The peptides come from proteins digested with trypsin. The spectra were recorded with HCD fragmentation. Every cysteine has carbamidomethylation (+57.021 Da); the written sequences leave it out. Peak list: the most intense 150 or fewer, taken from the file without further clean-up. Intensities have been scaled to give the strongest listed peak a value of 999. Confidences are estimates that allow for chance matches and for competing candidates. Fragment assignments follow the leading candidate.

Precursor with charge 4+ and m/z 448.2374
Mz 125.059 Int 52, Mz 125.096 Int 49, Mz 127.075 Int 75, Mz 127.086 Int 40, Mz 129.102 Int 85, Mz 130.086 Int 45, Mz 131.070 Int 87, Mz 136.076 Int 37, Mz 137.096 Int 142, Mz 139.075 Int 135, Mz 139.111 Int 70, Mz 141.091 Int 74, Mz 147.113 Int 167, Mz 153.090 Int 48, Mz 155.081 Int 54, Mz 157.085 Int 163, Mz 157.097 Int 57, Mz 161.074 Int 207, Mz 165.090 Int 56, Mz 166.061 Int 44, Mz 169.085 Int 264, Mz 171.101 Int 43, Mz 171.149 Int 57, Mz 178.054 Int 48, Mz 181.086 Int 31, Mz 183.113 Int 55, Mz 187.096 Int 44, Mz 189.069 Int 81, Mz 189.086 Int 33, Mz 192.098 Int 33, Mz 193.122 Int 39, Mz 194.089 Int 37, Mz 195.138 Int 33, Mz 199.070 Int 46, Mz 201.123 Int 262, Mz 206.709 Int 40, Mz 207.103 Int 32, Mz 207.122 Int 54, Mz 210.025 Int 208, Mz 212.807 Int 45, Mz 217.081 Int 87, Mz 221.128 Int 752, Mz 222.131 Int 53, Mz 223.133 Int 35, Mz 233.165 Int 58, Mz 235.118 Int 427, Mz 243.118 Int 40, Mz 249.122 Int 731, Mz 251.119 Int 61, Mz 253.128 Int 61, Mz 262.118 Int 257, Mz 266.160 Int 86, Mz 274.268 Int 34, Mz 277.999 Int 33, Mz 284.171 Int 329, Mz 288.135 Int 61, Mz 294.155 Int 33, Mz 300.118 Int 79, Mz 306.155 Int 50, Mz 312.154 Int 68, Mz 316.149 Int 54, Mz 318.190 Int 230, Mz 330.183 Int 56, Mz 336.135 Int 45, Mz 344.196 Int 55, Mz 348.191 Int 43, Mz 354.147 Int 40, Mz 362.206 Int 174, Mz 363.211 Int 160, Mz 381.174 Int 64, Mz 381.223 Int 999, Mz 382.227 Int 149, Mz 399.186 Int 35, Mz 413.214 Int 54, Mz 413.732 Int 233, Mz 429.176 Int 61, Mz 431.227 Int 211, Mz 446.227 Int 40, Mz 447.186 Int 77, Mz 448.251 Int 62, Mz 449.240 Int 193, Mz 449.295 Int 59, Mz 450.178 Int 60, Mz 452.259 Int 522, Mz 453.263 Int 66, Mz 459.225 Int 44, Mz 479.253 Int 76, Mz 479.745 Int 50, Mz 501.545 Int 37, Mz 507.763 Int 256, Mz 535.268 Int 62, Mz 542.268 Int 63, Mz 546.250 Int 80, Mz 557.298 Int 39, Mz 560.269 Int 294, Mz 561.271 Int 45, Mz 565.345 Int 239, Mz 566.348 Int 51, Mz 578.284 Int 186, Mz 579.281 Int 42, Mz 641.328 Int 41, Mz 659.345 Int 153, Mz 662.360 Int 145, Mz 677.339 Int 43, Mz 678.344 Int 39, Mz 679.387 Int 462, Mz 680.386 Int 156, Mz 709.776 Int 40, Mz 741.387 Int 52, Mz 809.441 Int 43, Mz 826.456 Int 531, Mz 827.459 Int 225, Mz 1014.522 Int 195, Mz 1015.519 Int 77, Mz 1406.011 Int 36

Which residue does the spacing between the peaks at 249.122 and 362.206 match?
Here the gap is 113.084, a match for leucine or isoleucine (L/I) with its residue mass of 113.084.

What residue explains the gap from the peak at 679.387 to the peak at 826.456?
Observed difference: 147.069. Matching residue: phenylalanine (F). Residue mass: 147.068.

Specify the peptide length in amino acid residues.
Residue count: 16.

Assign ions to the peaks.
y_1-H2O 129.102
y_1-NH3 130.086
y_1 147.113
internal VG 157.097
internal GM-CO 161.074
internal LS-H2O 183.113
internal GM 189.069
internal SE-CO 189.086
internal SE-H2O 199.070
internal LS 201.123
internal PH-CO 207.122
internal SE 217.081
a_2 221.128
a_2 M+1 222.131
internal PH 235.118
b_2 249.122
internal FN 262.118
y_2-H2O 266.160
y_2 284.171
internal VGM 288.135
internal APH 306.155
internal SEV 316.149
internal FLS-H2O 330.183
internal GMF 336.135
b_3-H2O 344.196
internal FLS 348.191
b_3 362.206
y_3-H2O 363.211
y_3 381.223
y_3 M+1 382.227
y_7++ 413.732
b_4-H2O 431.227
internal GMFN 450.178
y_4 452.259
y_4 M+1 453.263
y_8++ 479.253
y_9++ 507.763
y_10++ 557.298
b_5-H2O 560.269
b_5-H2O M+1 561.271
y_5 565.345
y_5 M+1 566.348
b_5 578.284
b_6-H2O 659.345
y_6-NH3 662.360
y_6 679.387
y_6 M+1 680.386
y_7-NH3 809.441
y_7 826.456
y_7 M+1 827.459
y_9 1014.522
y_9 M+1 1015.519

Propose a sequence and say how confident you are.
{"TFLSEVVGMFNIAPHK": "99%"}

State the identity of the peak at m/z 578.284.
m/z 578.284 is identified as b_5, representing the first 5 residues (TFLSE), charge 1+.

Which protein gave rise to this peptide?
Collagen alpha-6(VI) chain (COL6A6, A6NMZ7), residues 457 to 472.